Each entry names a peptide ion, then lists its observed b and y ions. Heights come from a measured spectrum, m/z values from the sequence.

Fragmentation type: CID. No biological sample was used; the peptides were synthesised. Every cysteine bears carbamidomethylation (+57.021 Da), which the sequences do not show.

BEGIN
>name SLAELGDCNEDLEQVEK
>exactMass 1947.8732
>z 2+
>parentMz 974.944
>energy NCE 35
|Peak m/z|INTENSITY|ion|
|-----|-----|-----|
|276.155|2|y2|
|375.224|12|y3|
|401.203|9|b4|
|503.282|21|y4|
|514.287|11|b5|
|571.309|4|b6|
|632.325|28|y5|
|686.336|8|b7|
|689.793|2|y11^2|
|718.304|3|y12^2|
|745.409|17|y6|
|774.846|39|y13^2|
|839.367|25|y14^2|
|846.366|6|b8|
|860.436|30|y7|
|874.886|44|y15^2|
|931.428|2|y16^2|
|960.409|3|b9|
|989.479|12|y8|
|1089.452|10|b10|
|1103.521|23|y9|
|1204.479|8|b11|
|1263.552|29|y10|
|1317.563|10|b12|
|1378.579|29|y11|
|1435.601|100|y12|
|1446.605|13|b13|
|1548.685|25|y13|
|1574.664|10|b14|
|1673.732|13|b15|
|1677.727|3|y14|
|1748.764|2|y15|
|1802.775|7|b16|
END

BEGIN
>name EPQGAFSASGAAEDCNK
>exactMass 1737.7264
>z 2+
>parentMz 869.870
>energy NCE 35
|Peak m/z|INTENSITY|ion|
|-----|-----|-----|
|261.156|1|y2|
|421.186|10|y3|
|483.220|2|b5|
|536.213|28|y4|
|628.764|7|y12^2|
|630.288|5|b6|
|665.256|28|y5|
|692.794|2|y14^2|
|717.320|2|b7|
|736.293|47|y6|
|756.823|16|y15^2|
|788.357|4|b8|
|805.349|4|y16^2|
|807.330|14|y7|
|864.352|4|y8|
|951.384|78|y9|
|1003.448|4|b11|
|1022.421|44|y10|
|1074.485|4|b12|
|1109.453|100|y11|
|1203.528|4|b13|
|1256.521|70|y12|
|1318.555|3|b14|
|1327.558|6|y13|
|1384.580|14|y14|
|1512.638|1|y15|
|1592.628|1|b16|
END

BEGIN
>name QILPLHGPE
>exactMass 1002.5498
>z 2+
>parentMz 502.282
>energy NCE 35
|Peak m/z|INTENSITY|ion|
|-----|-----|-----|
|242.150|9|b2|
|245.113|3|y2|
|302.135|9|y3|
|325.169|83|y6^2|
|351.719|3|b6^2|
|355.234|9|b3|
|381.711|24|y7^2|
|428.756|5|b8^2|
|438.253|2|y8^2|
|439.194|7|y4|
|552.278|3|y5|
|649.330|100|y6|
|702.430|2|b6|
|762.414|22|y7|
END

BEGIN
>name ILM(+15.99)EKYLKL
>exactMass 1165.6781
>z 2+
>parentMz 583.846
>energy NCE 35
|Peak m/z|INTENSITY|ion|
|-----|-----|-----|
|227.175|12|b2|
|260.197|13|y2|
|268.676|6|y4^2|
|373.281|6|y3|
|374.211|6|b3|
|397.245|2|y6^2|
|397.709|2|b6^2|
|454.252|4|b7^2|
|470.762|40|y7^2|
|503.253|11|b4|
|518.299|67|b8^2|
|527.304|100|y8^2|
|536.344|10|y4|
|631.348|5|b5|
|664.439|11|y5|
|793.482|13|y6|
|794.412|13|b6|
|907.496|55|b7|
|940.517|23|y7|
|1035.591|1|b8|
|1053.601|2|y8|
END

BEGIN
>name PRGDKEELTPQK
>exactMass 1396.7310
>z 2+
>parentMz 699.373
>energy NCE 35
|Peak m/z|INTENSITY|ion|
|-----|-----|-----|
|254.161|8|b2|
|275.171|3|y2|
|372.224|100|y3|
|426.210|47|b4|
|473.272|29|y4|
|513.764|7|b9^2|
|554.305|20|b5|
|562.291|7|b10^2|
|586.356|27|y5|
|626.320|90|b11^2|
|650.846|34|y11^2|
|683.347|27|b6|
|715.398|7|y6|
|812.390|41|b7|
|844.441|7|y7|
|925.474|36|b8|
|972.536|36|y8|
|1026.521|76|b9|
|1087.563|3|y9|
|1144.584|19|y10|
|1251.633|7|b11|
END

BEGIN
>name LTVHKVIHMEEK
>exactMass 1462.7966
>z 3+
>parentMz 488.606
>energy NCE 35
|Peak m/z|INTENSITY|ion|
|-----|-----|-----|
|147.113|5|y1|
|215.139|14|b2|
|226.137|2|b4^2|
|268.623|2|y4^2|
|276.155|21|y2|
|290.184|2|b5^2|
|314.207|3|b3|
|337.152|11|y5^2|
|339.719|3|b6^2|
|393.694|6|y6^2|
|396.261|8|b7^2|
|405.198|3|y3|
|443.229|7|y7^2|
|451.266|51|b4|
|464.790|32|b8^2|
|507.276|11|y8^2|
|530.310|5|b9^2|
|536.238|17|y4|
|575.805|49|y9^2|
|579.361|6|b5|
|594.832|71|b10^2|
|625.340|100|y10^2|
|659.353|38|b11^2|
|673.297|11|y5|
|675.864|90|y11^2|
|678.430|5|b6|
|786.381|5|y6|
|791.514|6|b7|
|885.450|6|y7|
|1013.545|5|y8|
END